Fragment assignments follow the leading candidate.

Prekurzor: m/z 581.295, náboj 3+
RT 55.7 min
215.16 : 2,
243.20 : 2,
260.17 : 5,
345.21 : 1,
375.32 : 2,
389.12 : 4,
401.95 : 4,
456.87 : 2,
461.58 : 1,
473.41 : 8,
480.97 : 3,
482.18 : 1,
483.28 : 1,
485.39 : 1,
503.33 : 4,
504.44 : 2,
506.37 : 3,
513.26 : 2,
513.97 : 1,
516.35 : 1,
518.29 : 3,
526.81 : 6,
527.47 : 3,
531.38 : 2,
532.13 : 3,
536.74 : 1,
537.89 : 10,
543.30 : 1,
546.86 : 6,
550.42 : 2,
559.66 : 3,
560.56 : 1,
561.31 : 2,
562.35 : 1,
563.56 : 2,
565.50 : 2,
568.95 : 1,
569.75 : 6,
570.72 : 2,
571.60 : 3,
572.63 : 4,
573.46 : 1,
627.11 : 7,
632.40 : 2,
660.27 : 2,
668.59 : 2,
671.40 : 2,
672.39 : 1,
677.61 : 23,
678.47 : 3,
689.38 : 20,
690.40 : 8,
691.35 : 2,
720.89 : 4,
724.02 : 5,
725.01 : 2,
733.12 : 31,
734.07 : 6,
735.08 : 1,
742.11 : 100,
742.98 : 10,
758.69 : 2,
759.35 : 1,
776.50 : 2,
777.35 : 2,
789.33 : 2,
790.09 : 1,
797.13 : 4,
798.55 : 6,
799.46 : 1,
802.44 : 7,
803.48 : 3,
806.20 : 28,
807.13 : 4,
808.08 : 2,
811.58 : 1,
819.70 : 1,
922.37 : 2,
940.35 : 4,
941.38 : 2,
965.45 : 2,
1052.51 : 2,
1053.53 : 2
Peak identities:
260.17 b2
401.95 y7++
503.33 y4
504.44 y4 isotope
526.81 y9++
537.89 y14+++
561.31 b5
562.35 b5 isotope
671.40 y6-H2O
677.61 y12++
689.38 y6
742.11 y13++
798.55 b14++
802.44 y7
803.48 y7 isotope
806.20 y14++
940.35 b8
941.38 b8 isotope
Rank 1: MKETAESYLGEKVEK
Probability correct: 0.99
Modifications: none | Formula: C75H124N18O27S | Intensity explained: 54% | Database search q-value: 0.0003 | Neutral mass: 1740.863 Da | Residues the ladder does not order: T4-A5, S7-Y8, G10-E11, K12-E14

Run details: Proteolysis: trypsin. The peptide ions were fragmented by CID; the mass spectrometer was LTQ Orbitrap. Expect fragment mass errors of up to 0.5 m/z.